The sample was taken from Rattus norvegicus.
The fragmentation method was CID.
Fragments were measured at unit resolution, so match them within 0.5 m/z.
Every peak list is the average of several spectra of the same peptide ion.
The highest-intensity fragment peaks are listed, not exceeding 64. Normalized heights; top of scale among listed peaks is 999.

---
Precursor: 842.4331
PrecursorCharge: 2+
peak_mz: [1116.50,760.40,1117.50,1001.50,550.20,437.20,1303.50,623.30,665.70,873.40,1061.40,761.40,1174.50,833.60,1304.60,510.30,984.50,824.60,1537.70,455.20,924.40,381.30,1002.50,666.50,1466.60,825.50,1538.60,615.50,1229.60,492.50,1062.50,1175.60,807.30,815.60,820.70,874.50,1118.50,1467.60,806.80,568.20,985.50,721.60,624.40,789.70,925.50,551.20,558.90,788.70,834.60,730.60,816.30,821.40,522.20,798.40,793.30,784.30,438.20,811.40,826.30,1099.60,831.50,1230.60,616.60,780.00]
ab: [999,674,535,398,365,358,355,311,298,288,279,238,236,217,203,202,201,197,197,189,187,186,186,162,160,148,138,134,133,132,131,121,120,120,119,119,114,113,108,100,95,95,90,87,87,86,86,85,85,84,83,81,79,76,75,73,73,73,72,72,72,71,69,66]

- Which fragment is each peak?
  y3 +YAK (381.30), y4 +E (510.30), y5 +L (623.30), y6 +H (760.40), y7 +L (873.40), y8 +Q (1001.50), y9 +D (1116.50), y9++ (558.90), y10 +I (1229.60), y10++ (615.50), y11++ +T (665.70), y12++ +E (730.60), b4 (455.20), b5 +I (568.20), b7 +DQ (811.40), b8 +L (924.40), b9 +H (1061.40), b10 +L (1174.50), b11 +E (1303.50), b12 +Y (1466.60), b13 +A (1537.70), y8-NH3 (984.50), y9-NH3 (1099.60), b5-H2O (550.20), b7-H2O (793.30), b9-H2O++ (522.20), y7++ or b4-H2O (437.20), prec-H2O++ (833.60), y5 iso1 (624.40), y6 iso1 (761.40), y7 iso1 (874.50), b8 iso1 (925.50), y8-NH3 iso1 (985.50), y8 iso1 (1002.50), b9 iso1 (1062.50), y9 iso1 (1117.50), b10 iso1 (1175.60), y10 iso1 (1230.60), b11 iso1 (1304.60), b12 iso1 (1467.60), b13 iso1 (1538.60)

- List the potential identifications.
  Q(-17.03)LETIDQLHLEYAK
Confidence: very strong
Runners-up: none found

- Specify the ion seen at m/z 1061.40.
  m/z 1061.40 corresponds to b9, i.e. the first 9 residues (QLETIDQLH), charge 1+.

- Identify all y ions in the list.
  y3, y4, y5, y6, y7, y8, y9, y10, y11 and y12.

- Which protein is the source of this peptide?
  Alpha-actinin-4 (Actn4, Q9QXQ0), residues 522 to 535.

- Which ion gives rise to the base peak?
  Ion: y9. m/z: 1116.50. Corresponds to the last 9 residues (DQLHLEYAK), charge 1+.